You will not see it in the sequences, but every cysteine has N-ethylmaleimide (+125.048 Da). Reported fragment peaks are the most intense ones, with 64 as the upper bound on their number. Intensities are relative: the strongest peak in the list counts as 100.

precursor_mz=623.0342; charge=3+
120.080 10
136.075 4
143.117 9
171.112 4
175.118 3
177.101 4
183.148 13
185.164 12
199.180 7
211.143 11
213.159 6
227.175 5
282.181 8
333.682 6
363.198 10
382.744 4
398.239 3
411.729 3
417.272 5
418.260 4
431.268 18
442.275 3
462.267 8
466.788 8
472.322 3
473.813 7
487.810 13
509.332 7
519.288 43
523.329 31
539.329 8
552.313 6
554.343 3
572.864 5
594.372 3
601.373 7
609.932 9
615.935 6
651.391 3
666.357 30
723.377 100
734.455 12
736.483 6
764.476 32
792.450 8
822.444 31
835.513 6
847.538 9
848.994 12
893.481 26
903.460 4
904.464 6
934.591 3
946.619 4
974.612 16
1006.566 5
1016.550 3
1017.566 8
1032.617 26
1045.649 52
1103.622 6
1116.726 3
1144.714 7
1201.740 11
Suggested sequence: GLLNRPIPLAVGFGVSTR
Estimated probability: 0.99
Modifications: none | Monoisotopic mass: 1866.0840 Da | Precursor error: -1.7 ppm | Matched intensity: 78% | Cleavages seen: 15 of 17 | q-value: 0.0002 | Neutral mass: 1866.081 Da | Order not shown by the fragments: G1-L2, S16-T17
Ion assignments:
120.080 10 F immonium
136.075 4 ?
143.117 9 a2
171.112 4 b2
175.118 3 y1
177.101 4 ?
183.148 13 int PI-CO
185.164 12 ?
199.180 7 int LL-CO
211.143 11 int PI
213.159 6 ?
227.175 5 int LL
282.181 8 int PLA
333.682 6 y6^2
363.198 10 y3
382.744 4 b7^2
398.239 3 b4
411.729 3 y8^2
417.272 5 ?
418.260 4 ?
431.268 18 b8^2
442.275 3 ?
462.267 8 y4
466.788 8 ?
472.322 3 ?
473.813 7 ?
487.810 13 b9^2
509.332 7 ?
519.288 43 y5
523.329 31 b10^2
539.329 8 ?
552.313 6 y11^2
554.343 3 b5
572.864 5 b11^2
594.372 3 ?
601.373 7 b12^2
609.932 9 ?
615.935 6 ?
651.391 3 b6
666.357 30 y6
723.377 100 y7
734.455 12 ?
736.483 6 a7
764.476 32 b7
792.450 8 y15^2
822.444 31 y8
835.513 6 ?
847.538 9 ?
848.994 12 y16^2
893.481 26 y9
903.460 4 ?
904.464 6 ?
934.591 3 ?
946.619 4 a9
974.612 16 b9
1006.566 5 y10
1016.550 3 ?
1017.566 8 ?
1032.617 26 ?
1045.649 52 b10
1103.622 6 y11
1116.726 3 a11
1144.714 7 b11
1201.740 11 b12

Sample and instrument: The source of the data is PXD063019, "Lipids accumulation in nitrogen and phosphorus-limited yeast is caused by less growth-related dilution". Organisms in this study: Yarrowia lipolytica and Rhodotorula toruloides. Peptides were generated by digestion with trypsin. The fragmentation method was HCD.